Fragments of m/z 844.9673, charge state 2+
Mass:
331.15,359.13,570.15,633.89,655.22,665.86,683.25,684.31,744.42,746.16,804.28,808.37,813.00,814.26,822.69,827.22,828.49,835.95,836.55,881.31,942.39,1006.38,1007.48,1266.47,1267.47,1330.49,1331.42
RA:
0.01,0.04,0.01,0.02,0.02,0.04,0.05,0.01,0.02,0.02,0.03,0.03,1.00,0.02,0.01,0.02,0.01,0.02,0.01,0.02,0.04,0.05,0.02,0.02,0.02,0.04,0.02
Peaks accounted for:
y5+: 808.37
y7+: 1006.38
y10+: 1330.49
y10++: 665.86
b3+: 570.15
b4+: 683.25
b6+: 881.31
a4+: 655.22
precursor-H2O++: 835.95
b4+ M+1: 684.31
y7+ M+1: 1007.48
y10+ M+1: 1331.42
Likeliest peptide: (+229.16)-EPNLPTPM(+15.99)TSK(+229.16) - 90%
Modified residues: a TMT 6/10/11-plex tag on the N-terminus, oxidation on M8 and a TMT 6/10/11-plex tag on K11
Formula: C68[13C]8H127N15[15N]2O23S
Precursor mass error: -1.2 ppm
Explained intensity: 20%
Bonds covered: 4 of 10
Protein: Trinucleotide repeat-containing gene 6B protein (TNRC6B, Q9UPQ9)
Residues: 922-932
Species: Homo sapiens
Observed mass: 1687.920 Da

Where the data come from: The analysed material came from Homo sapiens. Recorded for this sample: strain: WM3918; material: melanoma cells; genotype: CRKL overexpression; extract: anti-V5 immunoprecipitation; multiplexed groups: V5-tagged CRKL bait (6 replicates) and untagged CRKL control (5 replicates). The peptides come from proteins digested with trypsin. The instrument in this experiment was Orbitrap Fusion Lumos; ions were fragmented by CID. Fragments were measured at unit resolution, so match them within 0.5 m/z.